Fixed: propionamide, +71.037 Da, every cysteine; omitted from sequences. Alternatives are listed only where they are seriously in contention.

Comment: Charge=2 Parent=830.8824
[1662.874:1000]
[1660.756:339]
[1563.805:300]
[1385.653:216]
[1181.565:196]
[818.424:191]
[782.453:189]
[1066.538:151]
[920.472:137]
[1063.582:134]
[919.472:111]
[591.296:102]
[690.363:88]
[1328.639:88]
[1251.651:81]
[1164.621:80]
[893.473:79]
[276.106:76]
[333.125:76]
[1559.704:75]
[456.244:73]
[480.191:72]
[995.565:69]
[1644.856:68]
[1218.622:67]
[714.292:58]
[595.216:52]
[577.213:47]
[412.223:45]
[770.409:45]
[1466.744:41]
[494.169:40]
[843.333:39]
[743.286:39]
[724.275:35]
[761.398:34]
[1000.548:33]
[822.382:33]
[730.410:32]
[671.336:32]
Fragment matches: 333.125 (b3+), 480.191 (b4+), 494.169 (int CGFD), 577.213 (b5-H2O+), 591.296 (y5+), 595.216 (b5+), 690.363 (y6+), 724.275 (b6-H2O+), 761.398 (y7+), 818.424 (y8+), 843.333 (b7+), 919.472 (y9+), 1066.538 (y10+), 1181.565 (y11+), 1328.639 (y12+), 1385.653 (y13+), 1559.704 (y14+), 1660.756 (precursor+)
Putative peptide: TCGFDFTGAVEDISK
P(correct): 0.99
Modifications: only the fixed ones | Formula: C72H109N17O26S | Monoisotopic mass: 1659.7450 Da | Share of listed intensity explained: 42% | Bond coverage: 10 of 14 | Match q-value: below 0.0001 | From protein: Aspartate aminotransferase, mitochondrial (GOT2, P00505) | Position in protein: 186-200 | Precursor neutral mass: 1659.750 Da | Stretches of unproven order: E11-K15

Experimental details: Derived from Homo sapiens. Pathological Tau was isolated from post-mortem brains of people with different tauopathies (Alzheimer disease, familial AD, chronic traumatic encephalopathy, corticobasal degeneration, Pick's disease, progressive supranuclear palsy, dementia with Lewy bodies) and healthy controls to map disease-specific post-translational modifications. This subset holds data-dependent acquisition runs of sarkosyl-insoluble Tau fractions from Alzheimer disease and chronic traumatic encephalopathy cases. Experimental condition: material: cerebral cortex; clinical group: Alzheimer disease; extract: sarkosyl-insoluble fraction. The digesting enzyme was trypsin. Source instrument: timsTOF Pro.